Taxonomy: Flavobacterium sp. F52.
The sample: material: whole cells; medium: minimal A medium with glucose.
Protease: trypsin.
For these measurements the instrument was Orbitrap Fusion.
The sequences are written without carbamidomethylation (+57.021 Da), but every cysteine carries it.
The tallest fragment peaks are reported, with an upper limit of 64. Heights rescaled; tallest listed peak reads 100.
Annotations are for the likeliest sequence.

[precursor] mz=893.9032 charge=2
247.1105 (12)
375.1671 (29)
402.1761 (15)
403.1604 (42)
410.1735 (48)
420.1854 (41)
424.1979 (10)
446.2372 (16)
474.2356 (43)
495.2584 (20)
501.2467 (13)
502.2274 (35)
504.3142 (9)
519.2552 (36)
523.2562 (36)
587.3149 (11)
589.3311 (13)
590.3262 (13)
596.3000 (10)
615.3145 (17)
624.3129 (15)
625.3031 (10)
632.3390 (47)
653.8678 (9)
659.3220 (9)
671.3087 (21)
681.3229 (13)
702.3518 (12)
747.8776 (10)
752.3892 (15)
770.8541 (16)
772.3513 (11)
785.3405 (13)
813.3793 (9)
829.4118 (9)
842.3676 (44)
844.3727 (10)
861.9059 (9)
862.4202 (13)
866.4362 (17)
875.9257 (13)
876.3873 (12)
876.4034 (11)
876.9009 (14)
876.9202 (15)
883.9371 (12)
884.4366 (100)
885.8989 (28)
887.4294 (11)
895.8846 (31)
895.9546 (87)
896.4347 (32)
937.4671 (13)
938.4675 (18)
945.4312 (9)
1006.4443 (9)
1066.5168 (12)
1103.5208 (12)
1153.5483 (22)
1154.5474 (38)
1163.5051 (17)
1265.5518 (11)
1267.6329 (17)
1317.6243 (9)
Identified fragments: 671.3087 -> y5, 785.3405 -> y6 +N, 842.3676 -> y7 +G, 1163.5051 -> y10 +GTY, 770.8541 -> y13²⁺ +YLT, 844.3727 -> y14²⁺ +M[Oxidation], 247.1105 -> b2 +VM[Oxidation], 410.1735 -> b3 +Y, 523.2562 -> b4 +L, 624.3129 -> b5 +T, 681.3229 -> b6 +G, 945.4312 -> b8 +TY, 861.9059 -> precursor-CH4SO²⁺
Hits: {"VM[Oxidation]YLTGTYGNM[Oxidation]VDYK": 0.99}
Elemental formula: C79H119N17O26S2 | Calculated monoisotopic mass: 1785.7954 Da | Precursor error: -2.0 ppm | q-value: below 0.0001 | Observed mass: 1785.792 Da